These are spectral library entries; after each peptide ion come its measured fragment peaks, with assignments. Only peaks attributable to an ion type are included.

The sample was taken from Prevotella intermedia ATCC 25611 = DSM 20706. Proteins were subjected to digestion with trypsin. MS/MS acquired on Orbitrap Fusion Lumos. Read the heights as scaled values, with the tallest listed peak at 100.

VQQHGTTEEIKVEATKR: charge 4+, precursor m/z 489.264
110.071	100	H immonium
175.119	51	y1
228.134	39	b2
352.209	19	y6 2+
360.139	14	int(TEE)
416.256	42	y7 2+
472.795	21	y8 2+
473.299	22	y8 2+ M+1
475.298	37	y4
484.762	23	precursor-H2O 4+
485.013	41	precursor-H2O 4+ M+1
533.621	35	y14 3+
537.317	21	y9 2+
601.841	19	y10 2+
604.342	84	y5
652.367	16	y11 2+
703.409	92	y6
731.400	46	y13 2+
799.932	28	y14 2+
831.503	51	y7
Confidence: 99%